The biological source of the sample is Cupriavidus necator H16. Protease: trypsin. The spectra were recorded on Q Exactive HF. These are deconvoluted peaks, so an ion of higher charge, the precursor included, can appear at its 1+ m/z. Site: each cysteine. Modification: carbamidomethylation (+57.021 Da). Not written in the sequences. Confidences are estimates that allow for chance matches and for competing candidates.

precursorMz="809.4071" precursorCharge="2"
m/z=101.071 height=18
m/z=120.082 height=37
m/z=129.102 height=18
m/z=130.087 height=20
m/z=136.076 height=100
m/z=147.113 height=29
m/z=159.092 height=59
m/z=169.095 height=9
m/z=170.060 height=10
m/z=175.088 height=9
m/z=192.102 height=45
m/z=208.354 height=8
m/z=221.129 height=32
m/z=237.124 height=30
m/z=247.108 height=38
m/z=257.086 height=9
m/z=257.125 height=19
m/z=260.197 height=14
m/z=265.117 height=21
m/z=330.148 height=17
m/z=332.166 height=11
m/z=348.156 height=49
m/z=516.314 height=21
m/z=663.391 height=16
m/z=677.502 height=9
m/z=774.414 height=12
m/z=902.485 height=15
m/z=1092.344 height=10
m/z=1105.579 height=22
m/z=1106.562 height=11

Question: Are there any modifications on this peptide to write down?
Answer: No, there is none to report.

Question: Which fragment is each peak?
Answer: 147.11 (y1), 260.20 (y2), 516.31 (y5), 1105.58 (y9), 265.12 (b2), 129.10 (y1-H2O), 130.09 (y1-NH3), 774.41 (y7-NH3), 247.11 (b2-H2O), 348.16 (b3-H2O), 237.12 (a2), 257.13 (internal QQ), 101.07 (imm. Q), 120.08 (imm. F), 136.08 (imm. Y), 159.09 (imm. W)

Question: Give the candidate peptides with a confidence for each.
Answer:
* YTTFWQQFGQALK	near certain

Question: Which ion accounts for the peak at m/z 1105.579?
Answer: m/z 1105.579 is assigned as y9, that is, the last 9 residues (WQQFGQALK), charge 1+.

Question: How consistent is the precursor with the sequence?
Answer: Expected m/z 809.4066; deviation +0.6 ppm.

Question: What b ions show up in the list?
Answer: b2.